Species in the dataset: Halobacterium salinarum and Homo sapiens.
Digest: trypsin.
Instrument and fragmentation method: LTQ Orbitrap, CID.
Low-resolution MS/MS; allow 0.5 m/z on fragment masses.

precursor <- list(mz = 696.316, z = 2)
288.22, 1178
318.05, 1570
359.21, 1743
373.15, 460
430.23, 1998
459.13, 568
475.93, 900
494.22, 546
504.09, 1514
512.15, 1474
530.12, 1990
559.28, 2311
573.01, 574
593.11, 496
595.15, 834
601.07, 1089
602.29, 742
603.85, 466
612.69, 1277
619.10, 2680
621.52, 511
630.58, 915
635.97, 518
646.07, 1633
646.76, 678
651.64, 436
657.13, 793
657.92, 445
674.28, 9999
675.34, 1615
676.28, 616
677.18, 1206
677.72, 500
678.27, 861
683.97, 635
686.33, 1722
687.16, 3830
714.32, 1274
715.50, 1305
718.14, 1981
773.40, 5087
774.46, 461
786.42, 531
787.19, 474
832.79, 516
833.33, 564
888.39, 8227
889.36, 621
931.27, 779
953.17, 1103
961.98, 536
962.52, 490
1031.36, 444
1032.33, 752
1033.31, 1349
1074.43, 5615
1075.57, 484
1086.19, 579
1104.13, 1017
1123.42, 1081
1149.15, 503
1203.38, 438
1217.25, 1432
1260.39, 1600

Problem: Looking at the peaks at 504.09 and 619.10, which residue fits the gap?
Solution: The spacing comes out at 115.01. That corresponds to aspartate (D), residue mass 115.03.

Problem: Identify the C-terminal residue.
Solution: R (arginine).

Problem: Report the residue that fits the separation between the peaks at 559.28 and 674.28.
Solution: With a residue mass of 115.03, aspartate (D) matches the gap of 115.00.

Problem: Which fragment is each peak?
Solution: y2 = 288.22 | y3 = 359.21 | y4 = 430.23 | y5 = 559.28 | y6 = 674.28 | y7 = 773.40 | y8 = 888.39 | y9 = 1074.43 | y10 = 1203.38 | y11 = 1260.39 | b3 = 318.05 | b4 = 504.09 | b5 = 619.10 | b6 = 718.14 | b7 = 833.33 | b9 = 1033.31 | b5-H2O = 601.07 | prec-H2O^2 = 687.16 | y6 isotope = 675.34 | y7 isotope = 774.46 | y8 isotope = 889.36 | y9 isotope = 1075.57

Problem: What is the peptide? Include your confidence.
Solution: {"MGEWDVDEAALR": "99%"}

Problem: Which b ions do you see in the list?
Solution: b3, b4, b5, b6, b7 and b9.

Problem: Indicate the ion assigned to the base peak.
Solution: Ion: y6. m/z: 674.28. Corresponds to the last 6 residues (DEAALR), charge 1+.